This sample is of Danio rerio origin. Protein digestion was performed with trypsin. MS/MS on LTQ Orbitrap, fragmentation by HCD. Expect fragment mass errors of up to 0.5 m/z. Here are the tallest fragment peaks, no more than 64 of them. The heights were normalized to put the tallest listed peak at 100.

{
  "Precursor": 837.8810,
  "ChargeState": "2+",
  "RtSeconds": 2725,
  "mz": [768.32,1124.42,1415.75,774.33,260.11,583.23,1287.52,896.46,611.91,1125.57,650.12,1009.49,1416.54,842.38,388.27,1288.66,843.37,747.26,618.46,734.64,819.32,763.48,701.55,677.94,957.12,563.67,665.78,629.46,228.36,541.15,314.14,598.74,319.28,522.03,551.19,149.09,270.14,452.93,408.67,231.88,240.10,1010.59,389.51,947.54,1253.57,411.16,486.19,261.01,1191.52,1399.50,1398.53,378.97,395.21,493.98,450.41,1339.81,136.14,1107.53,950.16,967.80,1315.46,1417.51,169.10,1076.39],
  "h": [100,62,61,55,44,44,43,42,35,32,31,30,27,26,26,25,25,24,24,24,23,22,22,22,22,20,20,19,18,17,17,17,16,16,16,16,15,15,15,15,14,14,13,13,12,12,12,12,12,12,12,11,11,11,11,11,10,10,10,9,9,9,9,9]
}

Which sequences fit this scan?
MQQYDLQGQTYGSR, 99%

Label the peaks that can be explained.
immonium Y	136.14
b2	260.11
y3	319.28
b3	388.27
b4	551.19
y5	583.23
y7	768.32
y8	896.46
y9	1009.49
y9+i	1010.59
y10-NH3	1107.53
y10	1124.42
y10+i	1125.57
y11	1287.52
y11+i	1288.66
y12-NH3	1398.53
y12-NH3+i	1399.50
y12	1415.75

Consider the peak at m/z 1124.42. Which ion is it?
m/z 1124.42: y10, the last 10 residues (DLQGQTYGSR), charge 1+.

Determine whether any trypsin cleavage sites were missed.
None.

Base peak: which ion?
What appears at m/z 768.32 is y7, namely the last 7 residues (GQTYGSR), charge 1+.

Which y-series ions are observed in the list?
y3, y5, y7, y8, y9, y10, y11 and y12.